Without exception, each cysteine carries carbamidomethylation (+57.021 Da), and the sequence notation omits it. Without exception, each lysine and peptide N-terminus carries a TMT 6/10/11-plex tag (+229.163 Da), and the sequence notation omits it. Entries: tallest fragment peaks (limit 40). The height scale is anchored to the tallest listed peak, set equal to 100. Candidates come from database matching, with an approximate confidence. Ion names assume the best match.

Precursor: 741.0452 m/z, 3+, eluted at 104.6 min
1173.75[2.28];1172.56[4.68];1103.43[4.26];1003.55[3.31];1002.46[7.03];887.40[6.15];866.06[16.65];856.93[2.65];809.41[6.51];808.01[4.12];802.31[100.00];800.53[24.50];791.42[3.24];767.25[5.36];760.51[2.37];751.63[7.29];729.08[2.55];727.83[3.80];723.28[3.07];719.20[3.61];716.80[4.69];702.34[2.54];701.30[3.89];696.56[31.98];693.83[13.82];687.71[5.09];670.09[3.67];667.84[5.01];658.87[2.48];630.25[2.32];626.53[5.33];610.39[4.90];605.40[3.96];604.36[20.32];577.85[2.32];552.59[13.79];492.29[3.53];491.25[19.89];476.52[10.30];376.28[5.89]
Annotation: [(800.53, "b12-H2O²⁺"), (604.36, "y3"), (491.25, "y2"), (866.06, "b13²⁺"), (552.59, "b8²⁺"), (476.52, "y6²⁺"), (1002.46, "b7"), (887.40, "b6"), (376.28, "y1"), (767.25, "y4"), (667.84, "y9²⁺"), (610.39, "y8²⁺"), (1172.56, "b9-H3PO4"), (1103.43, "b8"), (605.40, "y3 iso1"), (701.30, "b5"), (727.83, "b11²⁺"), (492.29, "y2 iso1"), (1003.55, "b7 iso1"), (1173.75, "b9-H3PO4 iso1")]
Best match: TGLSLWDTS[+79.9663]PSYIDK (confidence 0.90); or TGLSLWDTSPS[+79.9663]YIDK (confidence 0.05)
Same sequence; the site is what is uncertain.
Modifications: phosphorylation on S9
Elemental formula: C92[13C]8H156N19[15N]2O33P
Error: +0.7 ppm
Share of listed intensity explained: 45%
Bonds covered: 9 of 14
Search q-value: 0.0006
Residues the ladder does not order: T1-L5, P10-S11

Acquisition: Taxonomy: Homo sapiens. The study examines how short (3 h) amino acid withdrawal remodels the phosphoproteome of cytosolic and nuclear fractions of HEK293T cells. Fractionated samples from fed and starved cells were combined by TMT labelling, enriched for phosphopeptides and split into high-pH fractions. Experimental condition: strain: HEK293T; material: cells; extract: phosphopeptide enrichment (Fe-NTA); fraction: 1. Cleaved with trypsin. MS instrument: Orbitrap Fusion Lumos | fragmentation: CID. Fragments were measured at unit resolution, so match them within 0.5 m/z.